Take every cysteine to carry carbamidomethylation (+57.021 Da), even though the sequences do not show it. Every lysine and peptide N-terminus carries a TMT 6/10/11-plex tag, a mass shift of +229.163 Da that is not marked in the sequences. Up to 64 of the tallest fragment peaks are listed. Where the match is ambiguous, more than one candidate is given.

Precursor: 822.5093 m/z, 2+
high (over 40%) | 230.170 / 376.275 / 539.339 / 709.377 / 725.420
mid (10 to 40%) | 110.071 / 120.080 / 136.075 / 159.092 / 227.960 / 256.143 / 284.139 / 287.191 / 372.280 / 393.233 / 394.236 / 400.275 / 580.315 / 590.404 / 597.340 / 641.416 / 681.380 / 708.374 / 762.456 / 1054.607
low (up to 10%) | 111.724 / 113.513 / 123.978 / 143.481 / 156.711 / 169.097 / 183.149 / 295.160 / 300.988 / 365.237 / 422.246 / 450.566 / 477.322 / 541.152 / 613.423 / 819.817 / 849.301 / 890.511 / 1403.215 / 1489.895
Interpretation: GILQLQGDITK
Estimated confidence: 0.99
Mass error: +1.0 ppm
Matched intensity: 34%
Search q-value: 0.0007
Marked peaks:
m/z 376.275: y1
m/z 477.322: y2
m/z 590.404: y3
m/z 762.456: y5
m/z 890.511: y6
m/z 287.191: b1
m/z 400.275: b2
m/z 641.416: b4
m/z 1054.607: b8
m/z 372.280: a2
m/z 613.423: a4
m/z 230.170: cleaved tag

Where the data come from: The sample analysed here came from Drosophila melanogaster. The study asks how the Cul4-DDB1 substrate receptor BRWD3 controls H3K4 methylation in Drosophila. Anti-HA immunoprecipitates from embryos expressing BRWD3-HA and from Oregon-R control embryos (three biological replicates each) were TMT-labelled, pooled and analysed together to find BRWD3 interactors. Experimental condition: material: embryos; time: 18-24 h after egg laying; extract: anti-HA immunoprecipitation; mixed conditions: BRWD3-HA IP and Oregon-R control IP, 3 replicates each. The digesting enzyme was trypsin. Data were collected with HCD fragmentation on Orbitrap Fusion.